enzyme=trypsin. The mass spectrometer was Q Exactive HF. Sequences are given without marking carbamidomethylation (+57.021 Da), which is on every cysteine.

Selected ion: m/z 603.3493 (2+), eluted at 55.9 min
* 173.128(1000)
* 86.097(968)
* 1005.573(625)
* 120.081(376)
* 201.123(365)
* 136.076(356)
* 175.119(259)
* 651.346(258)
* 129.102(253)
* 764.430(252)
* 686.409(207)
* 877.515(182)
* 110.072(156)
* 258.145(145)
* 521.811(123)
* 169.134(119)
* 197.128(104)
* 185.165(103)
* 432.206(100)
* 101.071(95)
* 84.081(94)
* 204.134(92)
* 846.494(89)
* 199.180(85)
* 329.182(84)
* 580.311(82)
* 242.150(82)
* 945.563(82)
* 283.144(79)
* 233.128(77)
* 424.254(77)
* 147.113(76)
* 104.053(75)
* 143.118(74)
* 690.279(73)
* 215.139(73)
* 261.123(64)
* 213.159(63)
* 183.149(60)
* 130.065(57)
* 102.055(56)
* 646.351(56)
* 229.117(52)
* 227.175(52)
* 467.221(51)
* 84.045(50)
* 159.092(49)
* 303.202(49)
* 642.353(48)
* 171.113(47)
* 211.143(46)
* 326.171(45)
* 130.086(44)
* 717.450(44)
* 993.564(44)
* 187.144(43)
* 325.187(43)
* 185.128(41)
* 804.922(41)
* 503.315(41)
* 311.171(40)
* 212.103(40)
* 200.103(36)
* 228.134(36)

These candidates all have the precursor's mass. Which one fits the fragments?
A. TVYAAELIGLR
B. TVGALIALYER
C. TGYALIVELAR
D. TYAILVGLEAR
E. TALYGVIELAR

Option B. b and y ions matched: 3 for A, 10 for B, 1 for C, 1 for D and 1 for E.

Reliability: very high, 99%
Peak identities: 84.045 [E-H2O immonium], 86.097 [L/I immonium], 102.055 [E immonium], 136.076 [Y immonium], 173.128 [a2], 175.119 [y1], 185.128 [int. AL], 199.180 [int. LI-CO], 201.123 [b2], 227.175 [int. LI], 228.134 [int. VGA], 242.150 [int. GAL], 258.145 [b3], 311.171 [b4-H2O], 329.182 [b4], 424.254 [b5-H2O], 467.221 [y3], 580.311 [y4], 651.346 [y5], 764.430 [y6], 877.515 [y7], 1005.573 [y9]